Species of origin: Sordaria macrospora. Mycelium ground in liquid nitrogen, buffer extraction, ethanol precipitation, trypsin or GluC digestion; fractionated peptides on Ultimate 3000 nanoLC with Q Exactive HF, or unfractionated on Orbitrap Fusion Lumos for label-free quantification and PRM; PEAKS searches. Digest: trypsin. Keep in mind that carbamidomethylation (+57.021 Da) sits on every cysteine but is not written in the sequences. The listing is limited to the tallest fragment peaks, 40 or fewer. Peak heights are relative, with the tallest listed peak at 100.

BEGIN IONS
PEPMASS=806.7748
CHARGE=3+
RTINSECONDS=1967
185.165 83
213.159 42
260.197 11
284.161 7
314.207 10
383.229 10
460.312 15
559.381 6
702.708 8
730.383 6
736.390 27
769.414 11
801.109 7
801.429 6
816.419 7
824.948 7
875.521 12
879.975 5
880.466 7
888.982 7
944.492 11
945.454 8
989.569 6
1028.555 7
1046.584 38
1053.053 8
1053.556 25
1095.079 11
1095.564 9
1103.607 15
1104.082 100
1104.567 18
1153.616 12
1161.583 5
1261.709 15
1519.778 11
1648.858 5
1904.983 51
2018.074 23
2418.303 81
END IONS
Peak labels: {"260.197": "y_2 +IK", "460.312": "y_4 +SL", "559.381": "y_5 +V", "875.521": "y_8 +STQ", "989.569": "y_9 +N", "1046.584": "y_10 +G", "1261.709": "y_12 +SK", "1904.983": "y_17", "2018.074": "y_18 +I", "1053.053": "y_19++ +S", "213.159": "b_2 +IV", "314.207": "b_3 +T", "1028.555": "b_9", "944.492": "y_17-NH3++", "383.229": "b_4-H2O", "185.165": "a_2", "2418.303": "precursor"}
Candidates: {"IVTSIEQKEESKGNSTQVSLIK": "high"}
Modified residues: none
Calculated monoisotopic mass: 2417.3013 Da
Precursor mass error: +0.5 ppm
Bond coverage: 12 of 21
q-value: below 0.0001
Protein match: 14-3-3 domain-containing protein (SMACR_00625, A0A8S8ZRF9)
Position in protein: 61-82
Order not fixed by the main ion series: I1-V2, E6-E9, S11-K12, S15-Q17, S19-L20, I21-K22